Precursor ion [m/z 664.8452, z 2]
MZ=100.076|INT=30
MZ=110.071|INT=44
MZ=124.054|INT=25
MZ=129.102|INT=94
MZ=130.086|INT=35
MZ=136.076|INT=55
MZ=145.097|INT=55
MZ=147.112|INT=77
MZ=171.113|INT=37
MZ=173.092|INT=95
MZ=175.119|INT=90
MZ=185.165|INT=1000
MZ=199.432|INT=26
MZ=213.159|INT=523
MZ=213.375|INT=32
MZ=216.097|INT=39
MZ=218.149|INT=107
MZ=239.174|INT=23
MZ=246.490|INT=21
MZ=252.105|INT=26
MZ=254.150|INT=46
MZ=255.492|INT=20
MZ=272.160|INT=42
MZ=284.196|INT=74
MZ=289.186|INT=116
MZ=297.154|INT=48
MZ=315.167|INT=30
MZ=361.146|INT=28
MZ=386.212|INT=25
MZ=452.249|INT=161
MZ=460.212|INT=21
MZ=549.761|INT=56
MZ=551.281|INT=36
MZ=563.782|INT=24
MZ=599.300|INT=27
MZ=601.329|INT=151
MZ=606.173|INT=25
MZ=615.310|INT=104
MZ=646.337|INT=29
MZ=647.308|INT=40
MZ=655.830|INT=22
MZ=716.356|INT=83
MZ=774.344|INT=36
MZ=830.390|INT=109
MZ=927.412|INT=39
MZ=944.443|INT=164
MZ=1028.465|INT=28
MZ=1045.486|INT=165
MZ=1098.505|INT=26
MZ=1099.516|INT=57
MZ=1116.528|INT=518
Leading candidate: LVATNNTYYAAK
ID confidence: secure
PTMs: none | Elemental formula: C60H93N15O19 | Monoisotopic mass: 1327.6772 Da | Precursor error: -1.0 ppm | Precursor neutral mass: 1327.676 Da | Stretches of unproven order: L1-V2
Annotation: 129.102: y(1)-18, 130.086: y(1)-17, 136.076: imm. Y, 145.097: internal AT-28, 147.112: y(1), 171.113: internal VA, 173.092: internal AT, 185.165: a(2), 213.159: b(2), 216.097: internal TN, 218.149: y(2), 272.160: y(3)-17, 284.196: b(3), 289.186: y(3), 452.249: y(4), 549.761: y(10)-18(2+), 599.300: y(11)-18(2+), 615.310: y(5), 716.356: y(6), 927.412: y(8)-17, 944.443: y(8), 1028.465: y(9)-17, 1045.486: y(9), 1116.528: y(10)

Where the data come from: Sample organism: Maribacter sp. MAR_2009_72. Experimental condition: strain: MAR_2009_72 (DSM 29384); material: cells; medium: HaHa_100V with 0.3 g/L casamino acids; treatment: galactose; dose: 2 g/L; time: harvest at OD600 0.25. The protein sample was treated with trypsin for digestion. These are HCD spectra acquired on Q Exactive HF.